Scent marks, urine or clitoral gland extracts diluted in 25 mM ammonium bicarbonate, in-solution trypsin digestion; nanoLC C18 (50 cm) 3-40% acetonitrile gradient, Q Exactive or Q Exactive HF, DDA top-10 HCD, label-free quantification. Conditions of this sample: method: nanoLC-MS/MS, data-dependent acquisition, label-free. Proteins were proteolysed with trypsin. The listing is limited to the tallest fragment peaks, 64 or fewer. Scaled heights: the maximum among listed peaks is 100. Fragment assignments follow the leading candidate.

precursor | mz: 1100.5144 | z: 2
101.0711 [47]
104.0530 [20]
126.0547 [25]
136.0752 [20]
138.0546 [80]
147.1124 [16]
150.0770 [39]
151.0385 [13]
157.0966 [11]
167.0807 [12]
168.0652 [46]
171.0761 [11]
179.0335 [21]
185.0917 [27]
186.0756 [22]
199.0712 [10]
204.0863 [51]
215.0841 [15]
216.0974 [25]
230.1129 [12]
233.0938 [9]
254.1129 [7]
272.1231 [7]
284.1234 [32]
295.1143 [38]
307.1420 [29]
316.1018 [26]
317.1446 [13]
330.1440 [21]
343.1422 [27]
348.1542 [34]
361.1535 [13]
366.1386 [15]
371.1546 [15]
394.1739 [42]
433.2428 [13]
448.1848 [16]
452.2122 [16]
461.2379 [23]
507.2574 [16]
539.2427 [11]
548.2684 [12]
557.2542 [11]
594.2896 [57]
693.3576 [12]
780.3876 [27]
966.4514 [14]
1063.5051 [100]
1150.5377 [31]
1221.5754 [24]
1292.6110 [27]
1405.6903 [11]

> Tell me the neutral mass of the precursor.
2199.014 Da = 2 × (m/z − 1.00728).

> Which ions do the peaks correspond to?
y1 +K (147.11), y2 +C(+57.02) (307.14), y3 +S (394.17), y4 +I (507.26), y5 +S (594.29), y6 +V (693.36), y7 +S (780.39), y9 +GE (966.45), y10 +P (1063.51), y11 +S (1150.54), y12 +A (1221.58), y13 +A (1292.61), y14 +L (1405.69), b2 +MT (233.09), b3 +Q (361.15), b4 +S (448.18), b2-18 (215.08), b3-18 (343.14), internal SP-28 (157.10), internal SP-18 (167.08), internal SP (185.09), internal QS (216.10), internal TQ (230.11), internal SPS-18 (254.11), internal SPS (272.12), internal PGE (284.12), internal TQS (317.14), internal PSY-18 (330.14), internal PSY (348.15), internal SPGE (371.15), internal PSYL (461.24), internal PGESVS (557.25), imm. Q (101.07), imm. M (104.05), imm. Y (136.08)

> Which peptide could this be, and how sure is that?
MTQSPSYLAASPGESVSISC(+57.02)K (prob. 99%)